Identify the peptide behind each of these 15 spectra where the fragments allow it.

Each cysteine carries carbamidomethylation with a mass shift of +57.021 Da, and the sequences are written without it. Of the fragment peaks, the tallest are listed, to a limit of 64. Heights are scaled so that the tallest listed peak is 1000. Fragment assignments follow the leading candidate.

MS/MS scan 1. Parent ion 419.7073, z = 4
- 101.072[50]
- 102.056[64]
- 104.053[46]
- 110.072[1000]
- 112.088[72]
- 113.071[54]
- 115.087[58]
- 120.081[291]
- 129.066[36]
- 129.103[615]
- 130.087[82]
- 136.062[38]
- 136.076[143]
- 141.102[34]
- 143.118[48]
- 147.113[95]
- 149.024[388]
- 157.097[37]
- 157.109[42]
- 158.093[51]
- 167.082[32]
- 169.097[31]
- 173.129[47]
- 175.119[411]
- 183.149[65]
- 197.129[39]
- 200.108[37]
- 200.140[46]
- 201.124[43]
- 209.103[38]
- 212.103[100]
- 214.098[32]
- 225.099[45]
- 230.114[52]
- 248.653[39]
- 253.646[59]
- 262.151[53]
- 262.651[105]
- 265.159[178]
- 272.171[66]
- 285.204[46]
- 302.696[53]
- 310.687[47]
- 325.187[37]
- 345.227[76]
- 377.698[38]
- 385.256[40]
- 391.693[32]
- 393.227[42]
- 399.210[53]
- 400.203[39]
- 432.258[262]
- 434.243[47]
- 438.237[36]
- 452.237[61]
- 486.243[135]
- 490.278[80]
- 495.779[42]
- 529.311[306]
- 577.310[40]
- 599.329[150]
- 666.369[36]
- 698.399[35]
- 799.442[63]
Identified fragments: 175.119 [y1], 345.227 [y3], 432.258 [y4], 529.311 [y5], 265.159 [y5++], 666.369 [y6], 495.779 [y9++], 285.204 [b2], 157.109 [y1-H2O], 158.093 [y1-NH3], 400.203 [b7-H3PO4++], 325.187 [PNL internal], 104.053 [Imm-M], 110.072 [Imm-H], 112.088 [Imm-R-NH3]
Ranked matches:
- RKS(+79.97)SM(+15.99)PNLHPSGIR (0.60)
- RKSS(+79.97)M(+15.99)PNLHPSGIR (0.40)
Same sequence; the site is what is uncertain.
From protein: Rho GAP domain-containing protein (NCU02524, Q7SHT9)
Protein's organism: Neurospora crassa

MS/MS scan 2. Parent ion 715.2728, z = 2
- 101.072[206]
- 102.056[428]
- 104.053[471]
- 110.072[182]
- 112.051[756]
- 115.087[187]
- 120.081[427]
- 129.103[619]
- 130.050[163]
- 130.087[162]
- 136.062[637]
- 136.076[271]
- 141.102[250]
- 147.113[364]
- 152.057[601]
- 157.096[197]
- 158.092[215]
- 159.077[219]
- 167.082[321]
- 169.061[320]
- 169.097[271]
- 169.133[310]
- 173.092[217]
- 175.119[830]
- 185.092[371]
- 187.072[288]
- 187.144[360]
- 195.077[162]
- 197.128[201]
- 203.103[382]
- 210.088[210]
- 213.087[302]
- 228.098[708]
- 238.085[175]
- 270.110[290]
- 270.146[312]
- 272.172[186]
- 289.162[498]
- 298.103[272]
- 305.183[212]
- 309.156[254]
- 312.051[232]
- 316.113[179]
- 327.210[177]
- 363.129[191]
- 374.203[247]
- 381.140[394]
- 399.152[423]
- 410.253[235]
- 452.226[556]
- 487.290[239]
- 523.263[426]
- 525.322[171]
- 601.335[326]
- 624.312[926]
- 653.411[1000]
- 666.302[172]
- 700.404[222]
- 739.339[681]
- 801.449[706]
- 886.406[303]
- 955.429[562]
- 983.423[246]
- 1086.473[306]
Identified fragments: 175.119 [y1], 289.162 [y3], 452.226 [y4], 523.263 [y5], 624.312 [y6], 739.339 [y7], 886.406 [y8], 158.092 [y1-NH3], 955.429 [y9-H3PO4], 1086.473 [y10-H3PO4], 228.098 [b3-H2O], 104.053 [Imm-M], 120.081 [Imm-F], 136.076 [Imm-Y]
Ranked matches:
- GSTMS(+79.97)FDTAYGGR (0.98)
Mods: phosphorylation on S5
Share of listed intensity explained: 32%
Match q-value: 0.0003
From protein: Glucan synthesis regulatory protein (cot-2, P38678)
Protein's organism: Neurospora crassa

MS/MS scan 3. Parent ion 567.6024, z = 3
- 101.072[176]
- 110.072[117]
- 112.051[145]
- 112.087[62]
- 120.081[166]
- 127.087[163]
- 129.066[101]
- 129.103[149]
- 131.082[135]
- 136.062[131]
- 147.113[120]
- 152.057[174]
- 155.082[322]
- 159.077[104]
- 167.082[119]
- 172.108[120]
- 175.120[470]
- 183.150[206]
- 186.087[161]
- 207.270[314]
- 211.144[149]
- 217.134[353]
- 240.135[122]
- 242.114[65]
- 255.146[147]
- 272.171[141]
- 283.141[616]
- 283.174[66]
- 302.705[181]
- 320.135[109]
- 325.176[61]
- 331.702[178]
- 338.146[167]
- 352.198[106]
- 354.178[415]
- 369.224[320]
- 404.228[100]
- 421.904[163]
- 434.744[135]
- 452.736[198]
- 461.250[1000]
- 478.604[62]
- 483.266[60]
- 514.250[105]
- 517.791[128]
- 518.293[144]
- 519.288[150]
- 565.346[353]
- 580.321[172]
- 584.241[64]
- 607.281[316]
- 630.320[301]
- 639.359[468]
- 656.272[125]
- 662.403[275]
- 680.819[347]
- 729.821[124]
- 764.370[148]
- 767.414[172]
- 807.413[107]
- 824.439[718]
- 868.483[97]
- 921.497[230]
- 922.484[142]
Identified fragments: 175.120 [y1], 272.171 [y2], 369.224 [y3], 565.346 [y5], 283.174 [y5++], 662.403 [y6], 331.702 [y6++], 129.066 [b2], 255.146 [y2-NH3], 352.198 [y3-NH3], 868.483 [y8-H3PO4], 434.744 [y8-H3PO4++], 101.072 [a2], 110.072 [Imm-H], 112.087 [Imm-R-NH3]
Ranked matches:
- AGLS(+79.97)PTKHS(+79.97)PPVPPR (0.90)
- AGLSPT(+79.97)KHS(+79.97)PPVPPR (0.10)
Same sequence; the site is what is uncertain.
Mods: phosphorylation on S4 and phosphorylation on S9
Share of listed intensity explained: 21%
From protein: Zinc finger PHD-type domain-containing protein (NCU09388, Q7SCV6)
Protein's organism: Neurospora crassa

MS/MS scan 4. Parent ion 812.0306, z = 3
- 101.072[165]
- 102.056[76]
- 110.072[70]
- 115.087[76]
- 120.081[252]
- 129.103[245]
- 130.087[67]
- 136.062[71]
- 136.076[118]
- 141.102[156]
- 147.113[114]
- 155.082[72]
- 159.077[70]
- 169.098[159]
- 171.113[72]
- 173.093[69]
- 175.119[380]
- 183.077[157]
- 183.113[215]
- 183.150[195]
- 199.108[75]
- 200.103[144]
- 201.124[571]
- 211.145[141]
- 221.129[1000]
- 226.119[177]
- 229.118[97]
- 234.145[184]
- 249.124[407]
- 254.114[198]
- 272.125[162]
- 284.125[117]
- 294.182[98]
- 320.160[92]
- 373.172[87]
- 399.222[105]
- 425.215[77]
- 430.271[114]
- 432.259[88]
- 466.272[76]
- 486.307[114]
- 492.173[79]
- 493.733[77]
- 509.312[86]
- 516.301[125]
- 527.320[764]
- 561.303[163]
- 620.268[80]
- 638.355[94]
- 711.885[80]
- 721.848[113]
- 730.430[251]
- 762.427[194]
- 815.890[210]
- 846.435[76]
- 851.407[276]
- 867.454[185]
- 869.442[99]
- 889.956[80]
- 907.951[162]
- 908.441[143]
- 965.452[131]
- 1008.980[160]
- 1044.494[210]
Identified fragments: 175.119 [y1], 432.259 [y4], 561.303 [y5], 249.124 [b2], 320.160 [b3], 721.848 [y13-H3PO4++], 815.890 [y15-H3PO4++], 851.407 [y16-H3PO4++], 907.951 [y17-H3PO4++], 965.452 [y18-H3PO4++], 1008.980 [y19-H3PO4++], 1044.494 [y20-H3PO4++], 221.129 [a2], 102.056 [Imm-E], 120.081 [Imm-F]
Ranked matches:
- TFASDLASTPERVSS(+79.97)EDESAVR (0.50)
- TFASDLASTPERVS(+79.97)SEDESAVR (0.35)
Same sequence; the site is what is uncertain.
From protein: PH domain-containing protein (NCU02750, Q7SGA0)
Protein's organism: Neurospora crassa

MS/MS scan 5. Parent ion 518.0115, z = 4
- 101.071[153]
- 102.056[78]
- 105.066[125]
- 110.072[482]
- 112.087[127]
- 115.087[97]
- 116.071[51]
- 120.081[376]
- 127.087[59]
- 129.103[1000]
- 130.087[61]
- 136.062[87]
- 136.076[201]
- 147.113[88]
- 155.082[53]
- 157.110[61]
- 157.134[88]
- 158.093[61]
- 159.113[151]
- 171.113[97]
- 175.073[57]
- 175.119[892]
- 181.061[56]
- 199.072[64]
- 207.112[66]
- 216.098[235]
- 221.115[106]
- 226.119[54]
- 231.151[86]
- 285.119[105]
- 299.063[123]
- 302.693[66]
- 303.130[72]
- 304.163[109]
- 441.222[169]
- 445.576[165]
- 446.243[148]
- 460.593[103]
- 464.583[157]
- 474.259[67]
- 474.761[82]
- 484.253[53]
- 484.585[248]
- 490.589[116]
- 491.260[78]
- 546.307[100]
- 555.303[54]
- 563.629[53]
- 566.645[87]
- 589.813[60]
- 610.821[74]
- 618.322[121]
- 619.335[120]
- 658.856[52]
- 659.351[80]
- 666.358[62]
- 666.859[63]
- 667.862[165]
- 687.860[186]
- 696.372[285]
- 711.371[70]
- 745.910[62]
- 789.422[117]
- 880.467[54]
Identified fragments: 175.119 [y1], 304.163 [y2], 441.222 [y3], 221.115 [y3++], 880.467 [y8], 484.253 [y9++], 157.110 [y1-H2O], 158.093 [y1-NH3], 658.856 [y12-NH3++], 446.243 [b8-H3PO4++], 546.307 [b10-H3PO4++], 102.056 [Imm-E], 110.072 [Imm-H], 112.087 [Imm-R-NH3]
Ranked matches:
- SS(+79.97)VPERPRISPTGALHER (0.40)
- SSVPERPRIS(+79.97)PTGALHER (0.25)
- S(+79.97)SVPERPRISPTGALHER (0.20)
Same sequence; the site is what is uncertain.
From protein: Ras GTPase activating protein (NCU03116, V5IQZ3)
Protein's organism: Neurospora crassa

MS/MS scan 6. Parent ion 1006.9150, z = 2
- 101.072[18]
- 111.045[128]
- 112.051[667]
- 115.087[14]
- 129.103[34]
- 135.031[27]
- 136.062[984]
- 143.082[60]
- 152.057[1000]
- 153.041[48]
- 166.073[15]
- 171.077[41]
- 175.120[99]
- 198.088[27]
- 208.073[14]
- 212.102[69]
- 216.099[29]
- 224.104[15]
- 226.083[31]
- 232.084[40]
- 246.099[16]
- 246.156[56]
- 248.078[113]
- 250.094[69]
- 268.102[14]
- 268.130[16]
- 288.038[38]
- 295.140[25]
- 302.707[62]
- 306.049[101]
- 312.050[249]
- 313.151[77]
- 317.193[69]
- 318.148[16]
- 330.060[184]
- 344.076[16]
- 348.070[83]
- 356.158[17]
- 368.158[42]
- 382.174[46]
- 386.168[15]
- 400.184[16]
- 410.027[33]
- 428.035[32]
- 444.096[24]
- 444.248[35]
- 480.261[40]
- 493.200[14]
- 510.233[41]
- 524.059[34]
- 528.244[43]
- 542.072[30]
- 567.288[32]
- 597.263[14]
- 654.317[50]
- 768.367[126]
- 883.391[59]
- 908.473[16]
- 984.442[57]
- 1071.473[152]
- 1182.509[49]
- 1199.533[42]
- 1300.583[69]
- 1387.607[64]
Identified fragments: 175.120 [y1], 246.156 [y2], 317.193 [y3], 480.261 [y4], 567.288 [y5], 654.317 [y6], 768.367 [y7], 883.391 [y8], 984.442 [y9], 1071.473 [y10], 1199.533 [y11], 1300.583 [y12], 1387.607 [y13], 143.082 [b2], 1182.509 [y11-NH3], 212.102 [b3-H2O], 313.151 [b4-H2O], 400.184 [b5-H3PO4], 528.244 [b6-H3PO4], 115.087 [a2], 101.072 [Imm-Q]
Ranked matches:
- AASTS(+79.97)QSTQSTDNSSYAAR (0.45)
- AAS(+79.97)TSQSTQSTDNSSYAAR (0.35)
- AAST(+79.97)SQSTQSTDNSSYAAR (0.20)
Same sequence; the site is what is uncertain.
From protein: C2H2-type domain-containing protein (NCU07846, U9WGD4)
Protein's organism: Neurospora crassa

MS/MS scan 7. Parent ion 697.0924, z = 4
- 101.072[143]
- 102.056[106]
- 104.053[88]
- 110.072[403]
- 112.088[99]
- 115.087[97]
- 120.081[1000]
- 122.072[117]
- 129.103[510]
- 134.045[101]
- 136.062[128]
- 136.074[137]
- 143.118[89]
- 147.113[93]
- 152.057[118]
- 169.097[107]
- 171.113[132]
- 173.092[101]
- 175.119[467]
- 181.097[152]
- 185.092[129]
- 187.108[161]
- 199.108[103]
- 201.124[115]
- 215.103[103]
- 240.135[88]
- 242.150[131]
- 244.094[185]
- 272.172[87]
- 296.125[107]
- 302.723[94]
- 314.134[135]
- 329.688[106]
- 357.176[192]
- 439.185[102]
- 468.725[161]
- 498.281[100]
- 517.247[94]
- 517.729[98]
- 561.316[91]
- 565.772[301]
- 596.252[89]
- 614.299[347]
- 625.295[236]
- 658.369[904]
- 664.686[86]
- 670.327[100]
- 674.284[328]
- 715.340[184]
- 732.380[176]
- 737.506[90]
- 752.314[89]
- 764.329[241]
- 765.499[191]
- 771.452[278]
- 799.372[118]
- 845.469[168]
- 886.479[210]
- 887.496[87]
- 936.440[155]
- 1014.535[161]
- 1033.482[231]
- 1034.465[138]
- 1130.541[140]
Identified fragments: 175.119 [y1], 561.316 [y4], 658.369 [y5], 329.688 [y5++], 771.452 [y6], 886.479 [y7], 1014.535 [y8], 596.252 [b5], 674.284 [b12++], 498.281 [b5-H3PO4], 625.295 [b12-H3PO4++], 764.329 [b14-H2O++], 296.125 [DPT-H2O internal], 314.134 [DPT internal], 357.176 [LQD internal], 439.185 [PPED internal], 101.072 [Imm-Q], 102.056 [Imm-E], 112.088 [Imm-R-NH3]
Ranked matches:
- RGS(+79.97)SKPPEDPTDPTLLQDIPSWLR (0.50)
- RGSS(+79.97)KPPEDPTDPTLLQDIPSWLR (0.40)
Same sequence; the site is what is uncertain.
From protein: RNA-binding protein VTS1 (vts1, Q7RZQ3)
Protein's organism: Neurospora crassa

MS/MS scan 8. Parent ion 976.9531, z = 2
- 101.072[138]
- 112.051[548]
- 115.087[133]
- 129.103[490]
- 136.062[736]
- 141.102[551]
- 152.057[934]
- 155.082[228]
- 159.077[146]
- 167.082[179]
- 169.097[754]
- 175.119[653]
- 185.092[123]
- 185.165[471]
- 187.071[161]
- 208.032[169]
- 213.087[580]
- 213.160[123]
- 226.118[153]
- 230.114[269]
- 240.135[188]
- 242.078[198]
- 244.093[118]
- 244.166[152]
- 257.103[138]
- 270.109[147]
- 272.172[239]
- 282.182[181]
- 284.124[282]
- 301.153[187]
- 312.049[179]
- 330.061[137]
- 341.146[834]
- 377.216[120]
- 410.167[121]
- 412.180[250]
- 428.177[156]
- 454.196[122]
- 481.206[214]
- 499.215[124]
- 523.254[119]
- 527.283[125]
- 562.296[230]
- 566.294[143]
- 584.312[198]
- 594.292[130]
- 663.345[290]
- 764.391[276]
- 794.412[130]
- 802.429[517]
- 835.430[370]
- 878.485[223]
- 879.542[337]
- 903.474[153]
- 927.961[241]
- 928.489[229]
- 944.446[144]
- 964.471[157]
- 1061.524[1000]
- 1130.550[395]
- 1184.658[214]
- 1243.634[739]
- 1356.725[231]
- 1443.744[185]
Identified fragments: 175.119 [y1], 377.216 [y3], 562.296 [y6], 663.345 [y7], 764.391 [y8], 835.430 [y9], 964.471 [y10], 1061.524 [y11], 169.097 [b2], 284.124 [b3], 412.180 [b4], 499.215 [b5], 1130.550 [y12-H3PO4], 1243.634 [y13-H3PO4], 1356.725 [y14-H3PO4], 1443.744 [y15-H3PO4], 481.206 [b5-H2O], 594.292 [b6-H2O], 794.412 [b8-H3PO4], 141.102 [a2], 927.961 [p-H3PO4++], 230.114 [GAT internal], 341.146 [PDQ internal], 428.177 [PDQS internal], 101.072 [Imm-Q]
Ranked matches:
- APDQSLLS(+79.97)PEATTGGATTR (0.99)
Mods: phosphorylation on S8
Share of listed intensity explained: 47%
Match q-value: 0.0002
From protein: Uncharacterized protein (NCU00085, Q7RYP2)
Protein's organism: Neurospora crassa

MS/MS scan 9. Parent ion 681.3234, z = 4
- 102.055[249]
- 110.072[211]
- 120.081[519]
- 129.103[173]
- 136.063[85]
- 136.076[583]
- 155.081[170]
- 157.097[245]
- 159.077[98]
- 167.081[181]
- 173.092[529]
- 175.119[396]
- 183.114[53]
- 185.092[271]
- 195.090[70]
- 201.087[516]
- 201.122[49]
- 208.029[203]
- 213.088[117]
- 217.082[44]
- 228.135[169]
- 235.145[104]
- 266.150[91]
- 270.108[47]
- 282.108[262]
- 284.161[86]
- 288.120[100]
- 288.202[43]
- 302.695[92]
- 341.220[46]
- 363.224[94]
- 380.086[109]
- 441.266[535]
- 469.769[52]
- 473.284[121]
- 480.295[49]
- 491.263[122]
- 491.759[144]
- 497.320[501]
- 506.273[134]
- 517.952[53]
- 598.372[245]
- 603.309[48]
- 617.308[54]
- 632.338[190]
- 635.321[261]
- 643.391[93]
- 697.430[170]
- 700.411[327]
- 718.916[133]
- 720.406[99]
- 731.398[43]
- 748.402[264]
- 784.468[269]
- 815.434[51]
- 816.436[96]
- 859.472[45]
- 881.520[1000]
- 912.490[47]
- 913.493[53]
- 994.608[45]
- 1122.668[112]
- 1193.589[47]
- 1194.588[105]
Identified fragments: 175.119 [y1], 497.320 [y4], 598.372 [y5], 697.430 [y6], 784.468 [y7], 881.520 [y8], 441.266 [y8++], 994.608 [y9], 1122.668 [y11], 201.087 [b2], 288.120 [b3], 480.295 [y4-NH3], 270.108 [b3-H2O], 173.092 [a2], 129.103 [VG-CO internal], 157.097 [VG internal], 167.081 [SP-H2O internal], 183.114 [VT-H2O internal], 185.092 [SP internal], 201.122 [VT internal], 213.088 [PD internal], 217.082 [ES internal], 228.135 [VGA internal], 266.150 [PSV-H2O internal], 284.161 [PSV internal], 341.220 [VGAL internal], 380.086 [S(+79.97)PD internal], 102.055 [Imm-E], 136.076 [Imm-Y]
Ranked matches:
- AESPSDRS(+79.97)PDSEYVGALPSVTPPKR (0.50)
- AESPSDRSPDS(+79.97)EYVGALPSVTPPKR (0.15)
- AESPS(+79.97)DRSPDSEYVGALPSVTPPKR (0.10)
- AESPSDRSPDSEY(+79.97)VGALPSVTPPKR (0.10)
Same sequence; the site is what is uncertain.
From protein: Triacylglycerol lipase (NCU02148, Q7SER8)
Protein's organism: Neurospora crassa

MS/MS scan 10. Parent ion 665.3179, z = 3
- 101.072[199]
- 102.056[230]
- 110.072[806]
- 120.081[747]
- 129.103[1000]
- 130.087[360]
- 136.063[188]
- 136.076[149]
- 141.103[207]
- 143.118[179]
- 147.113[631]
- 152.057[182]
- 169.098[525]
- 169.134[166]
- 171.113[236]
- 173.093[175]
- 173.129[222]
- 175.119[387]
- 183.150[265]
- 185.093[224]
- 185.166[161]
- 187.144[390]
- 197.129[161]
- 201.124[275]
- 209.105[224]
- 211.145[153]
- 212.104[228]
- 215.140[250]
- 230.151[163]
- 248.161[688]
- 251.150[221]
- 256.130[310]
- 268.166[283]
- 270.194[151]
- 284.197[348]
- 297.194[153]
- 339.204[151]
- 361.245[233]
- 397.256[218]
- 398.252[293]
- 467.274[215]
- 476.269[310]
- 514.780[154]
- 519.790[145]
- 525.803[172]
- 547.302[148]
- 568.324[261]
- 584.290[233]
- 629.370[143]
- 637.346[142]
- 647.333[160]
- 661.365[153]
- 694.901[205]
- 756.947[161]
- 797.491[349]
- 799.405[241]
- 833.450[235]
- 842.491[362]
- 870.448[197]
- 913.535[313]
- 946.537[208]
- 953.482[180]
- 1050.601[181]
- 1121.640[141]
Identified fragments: 147.113 [y1], 397.256 [y3], 797.491 [y7], 212.104 [b2], 129.103 [y1-H2O], 130.087 [y1-NH3], 799.405 [y15-H2O++], 102.056 [Imm-E], 110.072 [Imm-H]
Ranked matches:
- NPS(+79.97)LM(+15.99)GSDEAVSSLLHLK (0.40)
- NPSLM(+15.99)GS(+79.97)DEAVSSLLHLK (0.15)
Same sequence; the site is what is uncertain.

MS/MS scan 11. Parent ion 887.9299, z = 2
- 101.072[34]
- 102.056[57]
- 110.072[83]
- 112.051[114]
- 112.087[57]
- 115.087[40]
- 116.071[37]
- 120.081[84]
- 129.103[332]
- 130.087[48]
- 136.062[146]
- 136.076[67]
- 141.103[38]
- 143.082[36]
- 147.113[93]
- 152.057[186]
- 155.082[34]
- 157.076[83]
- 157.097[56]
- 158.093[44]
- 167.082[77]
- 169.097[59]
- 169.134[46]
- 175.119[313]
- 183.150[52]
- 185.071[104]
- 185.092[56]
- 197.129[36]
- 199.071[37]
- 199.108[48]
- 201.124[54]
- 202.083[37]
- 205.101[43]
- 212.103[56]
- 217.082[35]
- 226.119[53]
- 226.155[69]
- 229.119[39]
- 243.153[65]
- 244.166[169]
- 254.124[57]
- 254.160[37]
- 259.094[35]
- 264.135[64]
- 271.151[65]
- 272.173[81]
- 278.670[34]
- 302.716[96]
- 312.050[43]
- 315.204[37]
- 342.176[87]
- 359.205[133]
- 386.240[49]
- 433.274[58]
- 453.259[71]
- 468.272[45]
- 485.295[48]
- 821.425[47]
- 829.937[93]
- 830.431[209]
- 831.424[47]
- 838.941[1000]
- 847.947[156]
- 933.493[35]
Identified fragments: 175.119 [y1], 359.205 [y3], 933.493 [y9], 271.151 [b2], 158.093 [y1-NH3], 342.176 [y3-NH3], 254.124 [b2-NH3], 453.259 [b4-H3PO4], 831.424 [b7-H3PO4], 243.153 [a2], 838.941 [p-H3PO4++], 101.072 [Imm-Q], 112.087 [Imm-R-NH3], 136.076 [Imm-Y]
Ranked matches:
- NRLS(+79.97)QYSTVSSIPSR (0.75)
- NRLSQYS(+79.97)TVSSIPSR (0.05)
Same sequence; the site is what is uncertain.

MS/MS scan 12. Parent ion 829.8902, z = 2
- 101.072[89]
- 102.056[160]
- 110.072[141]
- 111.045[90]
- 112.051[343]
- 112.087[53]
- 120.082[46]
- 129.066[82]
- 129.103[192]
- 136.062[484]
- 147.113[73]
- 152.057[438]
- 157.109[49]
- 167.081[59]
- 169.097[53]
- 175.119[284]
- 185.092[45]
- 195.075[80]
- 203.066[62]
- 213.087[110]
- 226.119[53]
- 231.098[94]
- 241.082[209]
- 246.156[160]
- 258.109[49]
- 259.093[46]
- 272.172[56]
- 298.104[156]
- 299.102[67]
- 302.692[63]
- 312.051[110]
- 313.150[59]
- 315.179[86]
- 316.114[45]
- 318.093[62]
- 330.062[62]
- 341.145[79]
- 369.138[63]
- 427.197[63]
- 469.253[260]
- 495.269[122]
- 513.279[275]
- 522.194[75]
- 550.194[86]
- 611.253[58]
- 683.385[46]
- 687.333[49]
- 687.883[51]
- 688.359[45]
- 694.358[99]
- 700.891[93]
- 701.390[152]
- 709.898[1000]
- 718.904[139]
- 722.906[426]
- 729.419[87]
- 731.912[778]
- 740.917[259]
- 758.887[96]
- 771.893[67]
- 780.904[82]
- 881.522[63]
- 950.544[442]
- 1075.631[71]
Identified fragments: 175.119 [y1], 246.156 [y2], 611.253 [y5], 683.385 [b7], 157.109 [y1-H2O], 315.179 [y3-H3PO4], 513.279 [y5-H3PO4], 950.544 [b10-H3PO4], 780.904 [p-H3PO4++], 112.087 [Imm-R-NH3]
Ranked matches:
- RAVSTPAIAT(+79.97)PTS(+79.97)AR (0.80)
- RAVSTPAIAT(+79.97)PT(+79.97)SAR (0.05)
Same sequence; the site is what is uncertain.
From protein: Uncharacterized protein (NCU04088, Q7RWM1)
Protein's organism: Neurospora crassa

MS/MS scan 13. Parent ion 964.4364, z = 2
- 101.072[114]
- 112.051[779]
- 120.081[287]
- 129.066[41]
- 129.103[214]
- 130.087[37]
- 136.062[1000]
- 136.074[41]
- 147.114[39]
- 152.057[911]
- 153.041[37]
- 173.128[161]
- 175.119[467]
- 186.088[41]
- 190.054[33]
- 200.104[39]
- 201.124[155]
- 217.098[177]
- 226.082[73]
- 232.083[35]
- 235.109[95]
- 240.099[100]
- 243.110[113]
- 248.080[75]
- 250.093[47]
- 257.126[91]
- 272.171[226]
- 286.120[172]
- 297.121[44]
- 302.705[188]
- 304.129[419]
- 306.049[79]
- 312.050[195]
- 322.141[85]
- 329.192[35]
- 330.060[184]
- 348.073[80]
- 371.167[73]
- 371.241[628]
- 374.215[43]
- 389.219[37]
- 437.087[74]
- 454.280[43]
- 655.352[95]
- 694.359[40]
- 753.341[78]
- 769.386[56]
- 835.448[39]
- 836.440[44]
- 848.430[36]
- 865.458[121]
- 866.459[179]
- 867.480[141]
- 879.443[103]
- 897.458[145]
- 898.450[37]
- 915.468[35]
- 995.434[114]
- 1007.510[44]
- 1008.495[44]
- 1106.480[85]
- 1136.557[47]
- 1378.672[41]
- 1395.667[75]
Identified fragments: 175.119 [y1], 371.241 [y3], 995.434 [y10], 235.109 [b2], 322.141 [b3], 454.280 [y4-H3PO4], 655.352 [y7-H3PO4], 897.458 [y10-H3PO4], 1395.667 [y15-H3PO4], 217.098 [b2-H2O], 304.129 [b3-H2O], 243.110 [GGQ internal], 257.126 [QGA internal], 371.167 [GGQQ internal], 101.072 [Imm-Q], 120.081 [Imm-F]
Ranked matches:
- FSSIGGQQQGANGGST(+79.97)PVR (0.95)
Mods: phosphorylation on T16
Share of listed intensity explained: 32%
From protein: Serine/threonine-protein phosphatase 2A 56 kDa regulatory subunit (NCU03786, Q7S7P2)
Protein's organism: Neurospora crassa

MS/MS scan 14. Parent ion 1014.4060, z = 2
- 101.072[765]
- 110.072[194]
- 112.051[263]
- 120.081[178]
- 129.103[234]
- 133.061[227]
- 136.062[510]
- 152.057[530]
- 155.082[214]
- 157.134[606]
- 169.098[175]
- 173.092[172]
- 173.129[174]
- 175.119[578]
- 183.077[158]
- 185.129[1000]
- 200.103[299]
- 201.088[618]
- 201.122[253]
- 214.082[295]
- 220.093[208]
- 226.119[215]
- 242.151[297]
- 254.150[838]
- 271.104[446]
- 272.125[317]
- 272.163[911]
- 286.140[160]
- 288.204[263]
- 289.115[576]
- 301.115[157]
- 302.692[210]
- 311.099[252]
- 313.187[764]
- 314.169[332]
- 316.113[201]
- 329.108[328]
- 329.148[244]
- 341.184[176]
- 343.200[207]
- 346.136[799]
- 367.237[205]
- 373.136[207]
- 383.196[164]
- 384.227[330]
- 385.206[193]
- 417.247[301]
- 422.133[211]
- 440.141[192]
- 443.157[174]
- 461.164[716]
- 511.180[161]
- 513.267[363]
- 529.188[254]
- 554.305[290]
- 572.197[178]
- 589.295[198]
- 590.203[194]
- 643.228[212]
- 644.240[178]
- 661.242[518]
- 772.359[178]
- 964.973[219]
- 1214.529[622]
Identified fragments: 133.061 [y1], 220.093 [y2], 185.129 [b2], 313.187 [b3], 384.227 [b4], 513.267 [b5], 289.115 [y3-H3PO4], 346.136 [y4-H3PO4], 461.164 [y5-H3PO4], 590.203 [y6-H3PO4], 661.242 [y7-H3PO4], 157.134 [a2], 272.125 [DGV internal], 286.140 [LGD internal], 314.169 [AEL internal], 316.113 [DEA internal], 329.148 [QAE internal], 373.136 [GDEA internal], 101.072 [Imm-Q]
Ranked matches:
- ALQAELGDEADGVAEDGS(+79.97)SN (0.98)
Mods: phosphorylation on S18
Share of listed intensity explained: 39%
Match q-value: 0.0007
From protein: tRNA pseudouridine synthase 1 (NCU07528, U9W3P8)
Protein's organism: Neurospora crassa

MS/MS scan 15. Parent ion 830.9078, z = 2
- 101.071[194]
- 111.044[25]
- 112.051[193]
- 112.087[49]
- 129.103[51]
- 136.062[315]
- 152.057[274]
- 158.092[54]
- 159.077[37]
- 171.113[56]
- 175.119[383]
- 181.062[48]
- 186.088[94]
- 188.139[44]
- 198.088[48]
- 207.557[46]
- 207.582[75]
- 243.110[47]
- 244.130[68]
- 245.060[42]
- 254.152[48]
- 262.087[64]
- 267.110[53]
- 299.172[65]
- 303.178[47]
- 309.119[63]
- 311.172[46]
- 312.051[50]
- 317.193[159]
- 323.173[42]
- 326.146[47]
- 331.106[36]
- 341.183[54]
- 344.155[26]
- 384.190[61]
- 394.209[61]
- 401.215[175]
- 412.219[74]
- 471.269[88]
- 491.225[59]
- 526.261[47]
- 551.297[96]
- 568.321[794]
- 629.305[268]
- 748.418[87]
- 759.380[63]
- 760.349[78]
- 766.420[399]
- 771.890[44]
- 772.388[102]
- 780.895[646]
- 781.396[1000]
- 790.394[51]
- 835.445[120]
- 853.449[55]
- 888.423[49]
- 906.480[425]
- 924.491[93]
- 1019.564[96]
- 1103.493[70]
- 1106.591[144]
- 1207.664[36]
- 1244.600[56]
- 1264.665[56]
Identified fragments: 175.119 [y1], 303.178 [y2], 471.269 [y4], 568.321 [y5], 766.420 [y7], 171.113 [b2], 299.172 [b3], 158.092 [y1-NH3], 551.297 [y5-NH3], 748.418 [y7-H2O], 835.445 [y8-H3PO4], 906.480 [y9-H3PO4], 1019.564 [y10-H3PO4], 1106.591 [y11-H3PO4], 1264.665 [y13-H3PO4], 526.261 [b6-H2O], 243.110 [GQG internal], 344.155 [GQGT internal], 394.209 [PPAQ internal], 101.071 [Imm-Q], 112.087 [Imm-R-NH3]
Ranked matches:
- LGQGTSIAS(+79.97)PTPPAQR (0.90)
- LGQGTS(+79.97)IASPTPPAQR (0.05)
Same sequence; the site is what is uncertain.
Mods: phosphorylation on S9
Share of listed intensity explained: 40%
From protein: Uncharacterized protein (NCU08709, Q1K8W1)
Protein's organism: Neurospora crassa

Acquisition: The sample derives from Neurospora crassa. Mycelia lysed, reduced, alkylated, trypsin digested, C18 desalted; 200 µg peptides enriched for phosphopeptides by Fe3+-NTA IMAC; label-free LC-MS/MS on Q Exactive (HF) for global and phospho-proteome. Proteins were digested with trypsin.